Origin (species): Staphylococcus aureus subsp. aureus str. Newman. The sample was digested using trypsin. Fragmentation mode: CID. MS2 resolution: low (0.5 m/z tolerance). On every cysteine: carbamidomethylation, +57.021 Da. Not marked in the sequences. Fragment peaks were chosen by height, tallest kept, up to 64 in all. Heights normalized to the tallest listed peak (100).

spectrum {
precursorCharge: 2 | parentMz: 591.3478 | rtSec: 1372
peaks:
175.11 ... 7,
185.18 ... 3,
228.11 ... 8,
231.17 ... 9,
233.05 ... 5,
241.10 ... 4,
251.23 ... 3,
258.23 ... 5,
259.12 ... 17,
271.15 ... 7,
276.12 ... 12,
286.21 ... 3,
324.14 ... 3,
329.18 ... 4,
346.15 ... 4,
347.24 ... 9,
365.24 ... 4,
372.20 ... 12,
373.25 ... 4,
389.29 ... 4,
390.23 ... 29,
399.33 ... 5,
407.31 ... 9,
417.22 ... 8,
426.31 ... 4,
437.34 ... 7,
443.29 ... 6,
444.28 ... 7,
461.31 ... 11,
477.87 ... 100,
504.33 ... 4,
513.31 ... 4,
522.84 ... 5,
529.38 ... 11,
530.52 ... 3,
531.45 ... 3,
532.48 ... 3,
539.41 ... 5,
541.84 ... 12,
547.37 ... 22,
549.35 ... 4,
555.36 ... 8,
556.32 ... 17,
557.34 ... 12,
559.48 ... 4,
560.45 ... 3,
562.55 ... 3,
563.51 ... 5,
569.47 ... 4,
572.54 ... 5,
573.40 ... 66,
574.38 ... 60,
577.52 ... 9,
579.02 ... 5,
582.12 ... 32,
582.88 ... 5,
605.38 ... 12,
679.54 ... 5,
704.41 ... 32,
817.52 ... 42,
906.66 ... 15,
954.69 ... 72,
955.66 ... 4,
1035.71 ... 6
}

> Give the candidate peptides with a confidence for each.
VKHLVTVEEK
Chance of being right: 0.99
Other candidates: none close

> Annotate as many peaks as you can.
276.12 (y2), 504.33 (y4), 605.38 (y5), 704.41 (y6), 817.52 (y7), 954.69 (y8), 477.87 (y8^2), 541.84 (y9^2), 228.11 (b2), 365.24 (b3), 577.52 (b5), 906.66 (b8), 1035.71 (b9), 258.23 (y2-H2O), 259.12 (y2-NH3), 347.24 (b3-H2O), 461.31 (b4-NH3), 559.48 (b5-H2O), 582.12 (parent-H2O^2), 955.66 (y8 iso1)

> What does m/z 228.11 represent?
The signal at m/z 228.11 corresponds to b2, namely the first 2 residues (VK), charge 1+.

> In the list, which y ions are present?
y2, y4, y5, y6, y7, y8 and y9.

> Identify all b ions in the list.
b2, b3, b5, b8 and b9.

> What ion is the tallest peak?
For m/z 477.87, the assignment is y8^2: the last 8 residues (HLVTVEEK), charge 2+.